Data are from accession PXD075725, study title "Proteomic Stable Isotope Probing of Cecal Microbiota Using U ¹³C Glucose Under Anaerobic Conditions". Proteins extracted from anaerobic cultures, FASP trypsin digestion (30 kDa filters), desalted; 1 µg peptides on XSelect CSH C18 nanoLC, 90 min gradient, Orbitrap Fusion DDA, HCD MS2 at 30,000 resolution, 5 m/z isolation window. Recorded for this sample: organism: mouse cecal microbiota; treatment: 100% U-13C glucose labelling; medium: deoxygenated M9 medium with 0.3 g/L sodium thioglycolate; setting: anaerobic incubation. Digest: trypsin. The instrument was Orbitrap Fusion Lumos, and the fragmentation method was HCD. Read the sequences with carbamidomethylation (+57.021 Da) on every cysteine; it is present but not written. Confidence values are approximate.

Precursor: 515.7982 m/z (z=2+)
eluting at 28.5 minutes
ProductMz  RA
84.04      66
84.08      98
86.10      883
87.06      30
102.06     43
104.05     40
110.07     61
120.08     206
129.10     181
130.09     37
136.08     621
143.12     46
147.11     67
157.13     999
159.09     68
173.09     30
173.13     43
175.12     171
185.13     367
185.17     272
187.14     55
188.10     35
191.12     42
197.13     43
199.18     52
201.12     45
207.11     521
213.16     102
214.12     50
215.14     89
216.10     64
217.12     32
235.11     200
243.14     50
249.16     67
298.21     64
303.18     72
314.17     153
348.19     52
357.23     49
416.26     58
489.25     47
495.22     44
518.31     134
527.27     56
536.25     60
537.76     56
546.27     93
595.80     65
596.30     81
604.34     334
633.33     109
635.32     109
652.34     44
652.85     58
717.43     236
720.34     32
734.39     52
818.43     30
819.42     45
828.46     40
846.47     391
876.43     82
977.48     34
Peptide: AIELSTLQR
Conf.: confident
Modifications: none | Elemental formula: C44H79N13O15 | Calculated monoisotopic mass: 1029.5819 Da | Precursor error: -0.0 ppm | Matched intensity: 49% | Bond coverage: 6 of 8 | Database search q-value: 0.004 | Neutral mass: 1029.582 Da
Fragment annotation: y1+ +R 175.12, y2+ +Q 303.18, y3+ +L 416.26, y5+ +ST 604.34, y6+ +L 717.43, y7+ +E 846.47, b2+ +AI 185.13, b3+ +E 314.17, y7-H2O+ 828.46, a2+ 157.13, internal LS-CO 173.13, internal TL-CO 187.14, internal TL-H2O 197.13, internal LS 201.12, internal TL 215.14, internal IE 243.14, Imm-E-H2O 84.04, Imm-L/I 86.10, Imm-E 102.06